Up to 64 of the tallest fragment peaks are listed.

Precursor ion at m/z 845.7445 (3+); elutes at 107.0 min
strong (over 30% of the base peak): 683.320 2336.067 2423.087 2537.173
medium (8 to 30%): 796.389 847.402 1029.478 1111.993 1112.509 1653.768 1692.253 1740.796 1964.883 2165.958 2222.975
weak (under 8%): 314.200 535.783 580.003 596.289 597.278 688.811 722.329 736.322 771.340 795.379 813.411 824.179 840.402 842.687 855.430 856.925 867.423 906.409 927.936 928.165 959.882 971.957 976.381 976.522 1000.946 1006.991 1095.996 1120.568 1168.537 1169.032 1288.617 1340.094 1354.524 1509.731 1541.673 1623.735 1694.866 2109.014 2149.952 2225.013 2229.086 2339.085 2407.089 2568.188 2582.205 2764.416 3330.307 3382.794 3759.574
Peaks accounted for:
y19: 2336.067
y18(2+): 1111.993
y18: 2222.975
y9-18: 1029.478
y20: 2407.089
y19(2+) 13C: 1169.032
y19(2+): 1168.537
Leading candidate: KAINDLDRDFWNNNESTVQQK [0.60]
Precursor neutral mass: 2534.212 Da

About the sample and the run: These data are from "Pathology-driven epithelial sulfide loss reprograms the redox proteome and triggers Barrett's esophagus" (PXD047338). Sample species: Homo sapiens. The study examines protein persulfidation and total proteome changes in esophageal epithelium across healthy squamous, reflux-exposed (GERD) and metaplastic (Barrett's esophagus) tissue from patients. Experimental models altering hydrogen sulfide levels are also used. Peptides were generated by digestion with trypsin. Acquisition was done on timsTOF Pro 2.